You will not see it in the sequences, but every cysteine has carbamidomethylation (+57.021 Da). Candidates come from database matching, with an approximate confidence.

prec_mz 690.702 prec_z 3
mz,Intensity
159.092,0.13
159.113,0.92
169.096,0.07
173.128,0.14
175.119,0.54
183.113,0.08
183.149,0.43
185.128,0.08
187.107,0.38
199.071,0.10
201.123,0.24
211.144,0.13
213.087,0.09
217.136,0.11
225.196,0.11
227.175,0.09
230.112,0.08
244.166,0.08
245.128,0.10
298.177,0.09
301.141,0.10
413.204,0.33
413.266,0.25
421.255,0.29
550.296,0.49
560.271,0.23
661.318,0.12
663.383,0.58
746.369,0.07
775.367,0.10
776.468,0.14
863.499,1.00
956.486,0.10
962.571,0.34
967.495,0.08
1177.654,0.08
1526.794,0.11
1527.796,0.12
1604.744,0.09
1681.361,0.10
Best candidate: SVFPISDFSQVSLLEFVR (99%)
Mods: none
Monoisotopic mass: 2069.0833 Da
Explained intensity: 80%
Backbone bonds with an ion: 11 of 17
Protein: DNA-directed RNA polymerase subunit beta (rpoB, A0ABX6EIZ4)
Neutral mass: 2069.084 Da
Order not fixed by the main ion series: S1-V2, F3-I5, S6-D7, S9-Q10, F16-V17
Assigned peaks: 863.499 is y7, 159.113 is a2, 663.383 is y5, 175.119 is y1, 550.296 is y4, 183.149 is internal PI-CO, 187.107 is b2, 962.571 is y8, 413.204 is internal PISD, 421.255 is y3, 201.123 is internal IS, 560.271 is internal PISDF, 173.128 is internal IS-CO, 776.468 is y6, 211.144 is internal PI, 1527.796 is y13 M+1, 1526.794 is y13, 245.128 is internal FP, 298.177 is internal PIS, 227.175 is internal LL, 183.113 is internal IS-H2O, 1177.654 is y10, 169.096 is b2-H2O, 746.369 is b7

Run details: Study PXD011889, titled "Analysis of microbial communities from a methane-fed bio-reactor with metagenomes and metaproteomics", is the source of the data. Experimental condition: organism: bioreactor microbial community (Methylocystis, Pseudoxanthomonas, Meiothermus); treatment: methane with selenate as electron acceptor. The proteins were cleaved with trypsin. Mass spectrometer: Q Exactive Plus. Fragmentation method: HCD.